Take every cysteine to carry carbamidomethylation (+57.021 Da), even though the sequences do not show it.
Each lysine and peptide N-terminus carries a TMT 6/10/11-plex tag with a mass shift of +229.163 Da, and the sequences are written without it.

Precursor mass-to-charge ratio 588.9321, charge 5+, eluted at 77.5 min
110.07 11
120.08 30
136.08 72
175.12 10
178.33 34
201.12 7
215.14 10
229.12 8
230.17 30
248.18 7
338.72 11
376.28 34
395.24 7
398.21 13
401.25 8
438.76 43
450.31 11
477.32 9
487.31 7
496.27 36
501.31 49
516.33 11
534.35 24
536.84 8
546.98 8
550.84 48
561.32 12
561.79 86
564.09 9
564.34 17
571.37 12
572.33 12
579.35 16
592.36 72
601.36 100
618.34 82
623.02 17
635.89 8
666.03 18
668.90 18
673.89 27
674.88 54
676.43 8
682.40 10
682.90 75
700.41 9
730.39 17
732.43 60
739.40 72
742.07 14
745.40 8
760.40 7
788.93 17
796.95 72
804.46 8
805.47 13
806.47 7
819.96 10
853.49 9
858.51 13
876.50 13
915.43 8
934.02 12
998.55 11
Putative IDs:
- EKVGEVTYVELLMDAEGKSR (very high)
Molecular formula: C121[13C]12H221N28[15N]3O40S; Calculated mass: 2939.6246 Da; Error: -0.2 ppm; Share of listed intensity explained: 68%; Backbone bonds with an ion: 13 of 19; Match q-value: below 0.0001; From protein: Heterogeneous nuclear ribonucleoprotein M (HNRNPM, P52272); Position in protein: 93-112; Precursor neutral mass: 2939.624 Da; Stretches of unproven order: E1-E5, G17-S19
Ions assigned: 601.36 b7++, 561.79 y8++, 618.34 y9++, 682.90 b8++, 136.08 imm. Y, 592.36 b7-H2O++, 739.40 y11++, 796.95 b10++, 732.43 b9++, 674.88 y10++, 501.31 b5++, 550.84 b6++, 438.76 y6++, 496.27 y7++, 230.17 intact tag, 673.89 b8-H2O++, 788.93 y12++, 730.39 y11-H2O++, 805.47 y5, 338.72 y4++, 175.12 y1, 853.49 b11++, 676.43 y4, 229.12 int EV, 201.12 int VT

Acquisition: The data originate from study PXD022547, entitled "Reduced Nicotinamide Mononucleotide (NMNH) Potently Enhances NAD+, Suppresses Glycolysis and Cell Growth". Species of origin: Homo sapiens. Recorded for this sample: material: cultured cells. Enzymatic digestion was performed using trypsin. Note that the data were acquired on Orbitrap Fusion Lumos with HCD fragmentation.